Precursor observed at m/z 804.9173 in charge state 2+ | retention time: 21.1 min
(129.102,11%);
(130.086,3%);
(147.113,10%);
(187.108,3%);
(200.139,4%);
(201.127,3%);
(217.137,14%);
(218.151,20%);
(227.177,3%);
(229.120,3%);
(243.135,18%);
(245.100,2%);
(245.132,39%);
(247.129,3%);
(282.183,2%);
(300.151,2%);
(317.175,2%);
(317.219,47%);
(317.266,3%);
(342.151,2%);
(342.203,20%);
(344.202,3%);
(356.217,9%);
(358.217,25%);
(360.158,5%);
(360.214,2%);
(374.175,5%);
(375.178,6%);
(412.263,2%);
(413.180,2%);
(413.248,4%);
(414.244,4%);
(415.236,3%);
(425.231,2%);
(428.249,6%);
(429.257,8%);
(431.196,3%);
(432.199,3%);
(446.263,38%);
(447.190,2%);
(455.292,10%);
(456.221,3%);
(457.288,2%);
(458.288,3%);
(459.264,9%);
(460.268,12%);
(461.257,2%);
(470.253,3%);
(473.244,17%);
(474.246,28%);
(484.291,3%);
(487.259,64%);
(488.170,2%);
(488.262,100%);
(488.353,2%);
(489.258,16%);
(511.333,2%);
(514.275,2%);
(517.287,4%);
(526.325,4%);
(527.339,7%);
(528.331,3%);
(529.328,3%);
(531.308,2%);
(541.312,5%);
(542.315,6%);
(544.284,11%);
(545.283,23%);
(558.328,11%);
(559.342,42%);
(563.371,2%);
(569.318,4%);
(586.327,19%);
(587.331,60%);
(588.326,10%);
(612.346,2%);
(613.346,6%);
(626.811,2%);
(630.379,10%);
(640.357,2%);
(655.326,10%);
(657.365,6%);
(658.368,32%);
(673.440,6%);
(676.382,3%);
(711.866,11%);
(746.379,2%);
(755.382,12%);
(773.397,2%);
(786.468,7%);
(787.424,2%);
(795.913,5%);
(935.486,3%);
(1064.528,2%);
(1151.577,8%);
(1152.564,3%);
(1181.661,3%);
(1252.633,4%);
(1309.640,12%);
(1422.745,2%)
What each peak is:
ion	m/z
y1 +K	147.11
y4 +RFL	563.37
y7 +ENE	935.49
y8 +E	1064.53
y9 +S	1151.58
y10 +T	1252.63
y10 2+	626.81
y11 +G	1309.64
y11 2+	655.33
y12 +I	1422.75
y12 2+	711.87
y13 2+ +S	755.38
b2 +VS	187.11
b6	545.28
y1-H2O	129.10
y1-NH3	130.09
y13-H2O 2+	746.38
b3-H2O	282.18
p-H2O 2+	795.91
Call: VSIGTSEENERFLK
Reliability: strong, 90%
Other candidates: none in contention
PTMs: none
Share of listed intensity explained: 13%
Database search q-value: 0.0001
Source protein: Histidinol-phosphate aminotransferase (hisC, P61003)
Location: 351-364
Protein's organism: Methanococcus maripaludis
Precursor neutral mass: 1607.820 Da

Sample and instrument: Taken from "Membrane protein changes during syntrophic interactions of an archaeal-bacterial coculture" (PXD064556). The study's record names Nitratidesulfovibrio vulgaris str. Hildenborough and Methanococcus maripaludis S2. Sample details: treatment: monoculture; material: whole cells; medium: CCMA medium, anaerobic, 37 °C; time: stationary phase. Enzymatic digestion was performed using trypsin. Which instrument and fragmentation? Orbitrap Exploris 480 and HCD.